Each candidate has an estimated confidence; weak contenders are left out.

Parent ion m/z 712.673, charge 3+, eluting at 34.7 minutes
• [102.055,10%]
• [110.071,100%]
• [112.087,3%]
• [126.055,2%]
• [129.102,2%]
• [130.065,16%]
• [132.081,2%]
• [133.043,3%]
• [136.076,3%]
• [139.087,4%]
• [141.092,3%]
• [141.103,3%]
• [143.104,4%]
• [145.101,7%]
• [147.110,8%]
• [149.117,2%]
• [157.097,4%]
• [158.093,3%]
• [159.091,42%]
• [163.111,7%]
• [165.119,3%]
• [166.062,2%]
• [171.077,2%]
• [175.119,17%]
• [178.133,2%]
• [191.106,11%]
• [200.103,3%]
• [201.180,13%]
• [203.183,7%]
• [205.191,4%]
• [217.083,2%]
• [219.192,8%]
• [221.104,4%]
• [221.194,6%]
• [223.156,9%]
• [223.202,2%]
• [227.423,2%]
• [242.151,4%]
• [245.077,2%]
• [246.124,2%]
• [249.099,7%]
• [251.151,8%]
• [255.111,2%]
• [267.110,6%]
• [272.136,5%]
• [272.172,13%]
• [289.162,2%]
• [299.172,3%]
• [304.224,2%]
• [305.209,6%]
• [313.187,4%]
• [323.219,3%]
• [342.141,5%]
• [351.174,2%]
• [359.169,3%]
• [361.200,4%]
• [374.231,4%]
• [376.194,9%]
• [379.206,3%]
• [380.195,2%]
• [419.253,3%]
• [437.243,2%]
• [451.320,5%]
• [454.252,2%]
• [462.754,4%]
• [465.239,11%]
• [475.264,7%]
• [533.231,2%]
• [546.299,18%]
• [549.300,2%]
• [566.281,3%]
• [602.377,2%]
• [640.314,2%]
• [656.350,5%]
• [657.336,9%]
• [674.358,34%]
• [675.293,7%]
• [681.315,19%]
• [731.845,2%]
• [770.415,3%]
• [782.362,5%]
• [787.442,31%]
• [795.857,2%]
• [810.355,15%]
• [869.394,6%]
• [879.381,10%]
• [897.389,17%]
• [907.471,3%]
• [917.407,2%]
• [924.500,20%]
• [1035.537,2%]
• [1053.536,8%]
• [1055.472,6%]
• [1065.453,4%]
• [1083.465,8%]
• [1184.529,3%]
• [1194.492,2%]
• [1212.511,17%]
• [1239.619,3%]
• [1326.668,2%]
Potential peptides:
* (+304.21)-C(+57.02)TDESWEHLQAVSNR - 99%
Mods: an iTRAQ 8-plex tag on the N-terminus and carbamidomethylation on C1
Chemical formula: C82[13C]7H138N27[15N]O31S
Monoisotopic mass: 2135.0009 Da
Backbone bonds with an ion: 14 of 14
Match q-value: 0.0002
Protein match: Apolipoprotein F (LOC102189464, A0A452DNE9)
Residues: 195-209
Observed mass: 2134.997 Da
Order not shown by the fragments: none
Annotated peaks: 175.119 = y1 | 289.162 = y2 | 376.194 = y3 | 475.264 = y4 | 546.299 = y5 | 674.358 = y6 | 787.442 = y7 | 924.500 = y8 | 462.754 = y8 2+ | 1053.536 = y9 | 1239.619 = y10 | 1326.668 = y11 | 465.239 = b1 | 566.281 = b2 | 681.315 = b3 | 810.355 = b4 | 897.389 = b5 | 1083.465 = b6 | 1212.511 = b7 | 675.293 = b8 2+ | 731.845 = b9 2+ | 795.857 = b10 2+ | 158.093 = y1-NH3 | 272.136 = y2-NH3 | 359.169 = y3-NH3 | 656.350 = y6-H2O | 657.336 = y6-NH3 | 770.415 = y7-NH3 | 907.471 = y8-NH3 | 1035.537 = y9-H2O | 879.381 = b5-H2O | 1065.453 = b6-H2O | 1194.492 = b7-H2O | 437.243 = a1 | 782.362 = a4 | 869.394 = a5 | 1055.472 = a6 | 200.103 = int(QA) | 217.083 = int(TD) | 223.156 = int(HL-CO) | 242.151 = int(LQ) | 245.077 = int(DE) | 249.099 = int(EH-H2O) | 251.151 = int(HL) | 267.110 = int(EH) | 299.172 = int(QAV) | 313.187 = int(LQA) | 379.206 = int(HLQ) | 380.195 = int(EHL) | 102.055 = Imm-E | 110.071 = Imm-H | 112.087 = Imm-R-NH3 | 133.043 = Imm-C(cam) | 159.091 = Imm-W

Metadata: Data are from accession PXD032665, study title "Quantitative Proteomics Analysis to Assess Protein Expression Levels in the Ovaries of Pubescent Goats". In terms of species, the sample is from Capra hircus. The digesting enzyme was trypsin. The instrument was Q Exactive HF.